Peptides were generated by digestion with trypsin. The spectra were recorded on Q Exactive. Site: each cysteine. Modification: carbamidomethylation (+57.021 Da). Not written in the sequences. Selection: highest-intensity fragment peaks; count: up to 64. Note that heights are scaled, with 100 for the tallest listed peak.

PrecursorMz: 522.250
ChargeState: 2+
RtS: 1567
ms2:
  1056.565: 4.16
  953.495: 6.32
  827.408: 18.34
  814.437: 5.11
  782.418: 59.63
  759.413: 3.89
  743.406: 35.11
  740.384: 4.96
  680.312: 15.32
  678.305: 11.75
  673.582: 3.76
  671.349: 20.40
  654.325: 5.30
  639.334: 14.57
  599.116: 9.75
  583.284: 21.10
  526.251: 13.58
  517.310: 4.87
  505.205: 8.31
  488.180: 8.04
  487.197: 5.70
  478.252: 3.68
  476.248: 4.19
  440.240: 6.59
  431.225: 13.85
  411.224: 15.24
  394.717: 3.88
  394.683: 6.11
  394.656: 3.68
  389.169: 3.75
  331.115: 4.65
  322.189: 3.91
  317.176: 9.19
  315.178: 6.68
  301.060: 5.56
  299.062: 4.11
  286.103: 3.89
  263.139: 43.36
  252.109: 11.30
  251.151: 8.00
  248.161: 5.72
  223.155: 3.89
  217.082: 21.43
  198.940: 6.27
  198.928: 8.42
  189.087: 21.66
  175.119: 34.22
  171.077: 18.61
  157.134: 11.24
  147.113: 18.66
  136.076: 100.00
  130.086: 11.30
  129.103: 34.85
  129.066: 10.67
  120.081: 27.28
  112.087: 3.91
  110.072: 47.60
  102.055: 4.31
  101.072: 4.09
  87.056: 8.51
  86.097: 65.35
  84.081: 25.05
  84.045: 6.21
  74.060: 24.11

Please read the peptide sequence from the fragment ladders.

For precursor m/z 522.250 and charge 2+: neutral mass 1042.485 Da.

y series, read from the C-terminus, starting from water plus a proton (19.018):
y1 147.113: +128.095 = K
y2 248.161: +101.048 = T
y3 411.224: +163.063 = Y
y4 526.251: +115.027 = D
y5 639.334: +113.083 = L/I
y6 740.384: +101.050 = T
y7 827.408: +87.024 = S
From the last y ion to the intact peptide (MH+): 216.08 = maybe D + T, or E + S; order not shown

Result: [216.08 Da]STLDYTK, incomplete where a mass is shown. L = Leu or Ile.

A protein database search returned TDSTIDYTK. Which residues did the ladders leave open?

216.08 Da is TD, whose residues add up to 216.075.
Calculated mass 1042.482 Da; observed 1042.485 Da.

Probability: 99%
Fragment assignments:
147.11,y1+
248.16,y2+
411.22,y3+
526.25,y4+
639.33,y5+
740.38,y6+
827.41,y7+
217.08,b2+
129.10,y1-H2O+
130.09,y1-NH3+
286.10,b3-H2O+
74.06,a1+
189.09,a2+
84.08,imm(K-NH3)
86.10,imm(L/I)
136.08,imm(Y)